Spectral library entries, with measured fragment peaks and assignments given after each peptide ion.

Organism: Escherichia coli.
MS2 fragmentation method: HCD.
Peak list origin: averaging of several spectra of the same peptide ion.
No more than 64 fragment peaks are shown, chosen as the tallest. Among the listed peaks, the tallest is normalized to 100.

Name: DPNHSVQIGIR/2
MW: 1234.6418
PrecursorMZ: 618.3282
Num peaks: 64
86.097 46 imm L/I
87.056 18 imm N
101.071 5 imm Q
104.053 6
110.071 59 imm H
115.087 7
120.081 16
129.102 13
130.086 5
136.076 35
147.113 9
157.133 7
158.092 7 y1-NH3
175.119 44 y1
185.092 16 a2
195.076 15 b2-H2O
212.102 21 internal-PN
213.086 9 b2
225.098 9 internal-HS
229.130 15
233.164 7
235.082 8
252.108 14 internal-NH
255.076 39
272.103 12
272.172 11
273.085 7
292.091 7
309.118 7 b3-H2O
345.224 22 y3
349.162 10 internal-PNH
373.219 7
419.168 13
436.193 18 a4
446.262 23 y8-H2O^2+
455.266 46 y8^2+
458.308 14 y4
464.187 9 b4
486.257 9
494.768 5
495.265 11
503.288 16
503.775 8 y9-NH3^2+
512.287 14 y9^2+
517.279 10
543.298 14
551.218 5 b5
551.809 14 y10-H2O^2+
552.303 43 y10-NH3^2+
559.318 11
560.814 45 y10^2+
586.366 25 y5
601.305 13
609.321 7 prec-H2O^2+
609.818 10 prec-NH3^2+
685.435 37 y6
687.371 15
754.451 5 y7-H2O
772.466 100 y7
774.461 8
800.458 9
909.526 43 y8
947.526 15
1023.567 11 y9
Certainty: secure, 99%

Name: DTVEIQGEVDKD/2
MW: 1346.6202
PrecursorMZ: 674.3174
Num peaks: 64
101.071 12 imm Q
102.055 20 imm E
110.072 25
120.081 8
129.103 76
130.086 21
136.076 26
144.066 20
147.113 31
157.134 63
169.134 8
175.119 22
185.128 40
186.088 10 internal-QG
189.087 39 a2
197.128 9
199.071 53 b2-H2O
201.124 28 internal-TV
202.083 34
215.139 12 internal-EI-CO
216.098 25
217.082 62 b2
226.118 22
242.150 19 internal-IQ
243.134 8 internal-EI
244.092 9
244.130 24 y2-H2O
259.092 12
262.139 33 y2
270.146 12
298.140 100 b3-H2O
314.171 20
315.130 9 internal-QGE
316.151 34 b3
353.183 9
377.167 33 y3
401.166 10 internal-GEVD
403.230 12
427.179 8 b4-H2O
443.213 8
445.192 61 b4
476.236 27 y4
539.246 8
558.278 7 b5
559.732 9
631.341 33
637.345 7
657.321 78
662.299 69 y6
772.350 30 y7-H2O
773.330 45 y7-NH3
790.352 41 y7
834.456 40
887.483 8
903.437 81 y8
905.489 27
939.464 8
1014.490 18
1016.512 8
1032.484 77 y9
1034.529 11
1102.543 9
1131.556 11 y10
1163.580 11
Certainty: secure, 99%

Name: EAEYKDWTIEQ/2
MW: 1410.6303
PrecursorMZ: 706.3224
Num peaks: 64
173.092 14 a2
175.119 8
182.049 6
183.076 12 b2-H2O
186.124 10
199.181 20
201.087 13 b2
201.123 12
213.087 6
215.139 16
218.150 6
223.071 13
227.176 21
240.098 19
241.082 42
243.134 16
250.113 10
258.108 100 y2-H2O
274.187 6
276.119 27 y2
292.091 8
303.145 6
312.049 7
330.060 16
330.129 12 b3
403.159 8 internal-DWT
410.026 7
428.037 23
428.286 18
433.277 7
447.188 6
498.233 7
500.283 16
508.003 20
512.229 15 b8^2+
626.332 9
644.342 10
649.344 21
656.836 70
695.362 7
718.304 17 b6-H2O
736.314 8 b6
762.342 34
807.406 6
809.421 10
885.387 9
893.381 15
904.382 8 b7-H2O
905.373 7 b7-NH3
919.452 9 y7
922.393 9 b7
924.440 18
964.423 6
987.418 13
1005.432 20 b8-H2O
1023.444 14 b8
1037.523 6
1079.447 27
1082.511 7 y8
1100.501 7
1118.514 13 b9-H2O
1136.526 11 b9
1152.548 9
1200.620 8
Certainty: secure, 99%